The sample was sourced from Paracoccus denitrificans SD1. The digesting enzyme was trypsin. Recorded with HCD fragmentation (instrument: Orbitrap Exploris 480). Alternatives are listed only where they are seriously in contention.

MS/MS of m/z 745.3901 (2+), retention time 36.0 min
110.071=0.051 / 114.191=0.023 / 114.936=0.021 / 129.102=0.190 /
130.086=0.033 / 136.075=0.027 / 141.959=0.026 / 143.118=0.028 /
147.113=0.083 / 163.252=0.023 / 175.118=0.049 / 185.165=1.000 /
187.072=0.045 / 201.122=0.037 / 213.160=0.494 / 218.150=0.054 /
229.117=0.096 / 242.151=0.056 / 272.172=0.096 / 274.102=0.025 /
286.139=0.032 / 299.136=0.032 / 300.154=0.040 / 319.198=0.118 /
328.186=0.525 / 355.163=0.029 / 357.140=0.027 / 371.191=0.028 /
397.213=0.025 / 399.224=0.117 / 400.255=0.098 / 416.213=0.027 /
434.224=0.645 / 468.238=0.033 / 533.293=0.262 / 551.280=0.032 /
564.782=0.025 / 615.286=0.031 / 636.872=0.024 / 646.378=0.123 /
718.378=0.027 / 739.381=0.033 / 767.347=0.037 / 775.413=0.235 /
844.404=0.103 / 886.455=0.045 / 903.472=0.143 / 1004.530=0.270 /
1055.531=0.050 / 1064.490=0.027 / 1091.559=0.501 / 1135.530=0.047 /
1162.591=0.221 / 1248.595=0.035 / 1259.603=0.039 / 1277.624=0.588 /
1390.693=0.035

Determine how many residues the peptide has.
14 amino acid residues.

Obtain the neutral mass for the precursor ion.
The m/z less the proton mass (1.00728), all multiplied by 2, is 1488.766 Da.

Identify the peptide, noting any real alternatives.
VLDASTQEIVN(deam)TAK - 0.99

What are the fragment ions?
185.165 is a2; 434.224 is y4; 1277.624 is y12; 328.186 is b3; 1091.559 is y10; 213.160 is b2; 1004.530 is y9; 533.293 is y5; 775.413 is y7; 1162.591 is y11; 129.102 is y1-18; 903.472 is y8; 646.378 is y6; 319.198 is y3; 399.224 is b4; 844.404 is b8; 229.117 is internal LD; 147.113 is y1; 218.150 is y2; 187.072 is internal DA; 886.455 is y8-17; 300.154 is internal LDA; 1259.603 is y12-18; 201.122 is y2-17; 1390.693 is y13; 130.086 is y1-17; 371.191 is internal QEI; 416.213 is y4-18; 274.102 is internal DAS

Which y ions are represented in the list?
y1, y2, y3, y4, y5, y6, y7, y8, y9, y10, y11, y12 and y13.

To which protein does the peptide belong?
Small ribosomal subunit protein uS10 (rpsJ, A1B026), residues 17 to 30.

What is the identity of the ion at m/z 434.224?
The annotation at m/z 434.224 is y4, which stands for the last 4 residues (NTAK), charge 1+.

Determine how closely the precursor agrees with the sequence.
Computed m/z 745.3909, giving -1.0 ppm error.